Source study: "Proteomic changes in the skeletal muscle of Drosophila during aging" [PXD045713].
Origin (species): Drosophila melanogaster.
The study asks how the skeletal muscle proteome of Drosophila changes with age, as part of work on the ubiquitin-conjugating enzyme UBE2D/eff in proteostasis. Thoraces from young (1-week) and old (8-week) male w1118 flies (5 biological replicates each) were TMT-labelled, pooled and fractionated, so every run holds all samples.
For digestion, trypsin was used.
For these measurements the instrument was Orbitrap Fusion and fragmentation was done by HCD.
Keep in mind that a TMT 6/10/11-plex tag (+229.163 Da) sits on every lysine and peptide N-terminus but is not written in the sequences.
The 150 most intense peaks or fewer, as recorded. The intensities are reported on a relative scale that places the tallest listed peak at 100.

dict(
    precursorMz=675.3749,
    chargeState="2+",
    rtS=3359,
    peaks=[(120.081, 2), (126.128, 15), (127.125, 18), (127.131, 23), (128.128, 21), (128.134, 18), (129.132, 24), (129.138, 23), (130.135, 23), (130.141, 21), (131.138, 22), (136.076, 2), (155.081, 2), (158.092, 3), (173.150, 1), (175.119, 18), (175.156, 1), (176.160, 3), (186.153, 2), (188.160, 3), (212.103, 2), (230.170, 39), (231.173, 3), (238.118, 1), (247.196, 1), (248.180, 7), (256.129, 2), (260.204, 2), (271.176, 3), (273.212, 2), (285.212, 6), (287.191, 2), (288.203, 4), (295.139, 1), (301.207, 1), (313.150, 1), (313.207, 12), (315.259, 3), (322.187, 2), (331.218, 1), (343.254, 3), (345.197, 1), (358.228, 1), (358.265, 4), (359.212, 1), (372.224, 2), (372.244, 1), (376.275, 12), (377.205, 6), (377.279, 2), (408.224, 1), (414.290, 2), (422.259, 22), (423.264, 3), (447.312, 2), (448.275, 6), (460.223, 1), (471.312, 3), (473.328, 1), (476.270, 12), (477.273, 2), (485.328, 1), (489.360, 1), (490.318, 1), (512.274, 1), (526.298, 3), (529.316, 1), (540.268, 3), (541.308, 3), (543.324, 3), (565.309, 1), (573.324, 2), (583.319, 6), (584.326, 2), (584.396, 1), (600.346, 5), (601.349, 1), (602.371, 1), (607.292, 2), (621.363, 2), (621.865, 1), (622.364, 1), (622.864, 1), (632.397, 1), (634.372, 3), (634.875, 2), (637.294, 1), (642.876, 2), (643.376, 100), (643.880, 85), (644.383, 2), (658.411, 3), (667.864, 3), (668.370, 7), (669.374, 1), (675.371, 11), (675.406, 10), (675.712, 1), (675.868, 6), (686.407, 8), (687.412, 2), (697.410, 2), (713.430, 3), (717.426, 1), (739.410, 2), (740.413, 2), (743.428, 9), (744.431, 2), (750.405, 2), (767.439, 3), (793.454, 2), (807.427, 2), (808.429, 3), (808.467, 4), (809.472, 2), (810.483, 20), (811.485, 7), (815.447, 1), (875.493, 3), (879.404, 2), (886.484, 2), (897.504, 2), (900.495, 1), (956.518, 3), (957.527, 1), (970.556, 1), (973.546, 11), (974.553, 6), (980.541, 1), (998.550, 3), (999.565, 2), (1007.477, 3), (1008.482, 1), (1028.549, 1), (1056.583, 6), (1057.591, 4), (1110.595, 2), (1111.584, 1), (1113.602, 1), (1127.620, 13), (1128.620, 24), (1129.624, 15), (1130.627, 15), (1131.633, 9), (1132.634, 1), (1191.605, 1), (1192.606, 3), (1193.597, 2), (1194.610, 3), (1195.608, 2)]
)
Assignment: M(ox)YPIGPGTLR
Chance of being right: 0.99
Chemical formula: C58[13C]4H101N14[15N]O16S
Calculated mass: 1348.7376 Da
Matched intensity: 66%
Bond coverage: 7 of 9
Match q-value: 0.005
From protein: Probable cytochrome P450 12e1, mitochondrial (Cyp12e1, Q9VGZ0)
Protein positions: 385-394
Fragment matches: 175.119 [y1], 288.203 [y2], 543.324 [y5], 600.346 [y6], 713.430 [y7], 810.483 [y8], 973.546 [y9], 377.205 [b1], 540.268 [b2], 750.405 [b4], 807.427 [b5], 158.092 [y1-NH3], 271.176 [y2-NH3], 372.224 [y3-NH3], 526.298 [y5-NH3], 583.319 [y6-NH3], 793.454 [y8-NH3], 956.518 [y9-NH3], 476.270 [b2-CH4SO], 573.324 [b3-CH4SO], 686.407 [b4-CH4SO], 743.428 [b5-CH4SO], 897.504 [b7-CH4SO], 998.550 [b8-CH4SO], 512.274 [a2], 643.376 [precursor-CH4SO^2+], 675.371 [precursor^2+], 212.103 [internal-GPG], 238.118 [internal-PGT-H2O], 256.129 [internal-PGT], 313.150 [internal-GPGT], 136.076 [imm Y], 230.170 [tag ion], 126.128 [reporter ion], 127.125 [reporter ion], 127.131 [reporter ion], 128.128 [reporter ion], 128.134 [reporter ion], 129.132 [reporter ion], 129.138 [reporter ion], 130.135 [reporter ion], 130.141 [reporter ion], 131.138 [reporter ion], 231.173 [tag ion isotope], 477.273 [b2-CH4SO isotope], 584.326 [y6-NH3 isotope], 601.349 [y6 isotope], 643.880 [precursor-CH4SO^2+ isotope], 644.383 [precursor-CH4SO^2+ 2nd isotope], 675.868 [precursor^2+ isotope], 687.412 [b4-CH4SO isotope], 744.431 [b5-CH4SO isotope], 811.485 [y8 isotope], 957.527 [y9-NH3 isotope], 974.553 [y9 isotope]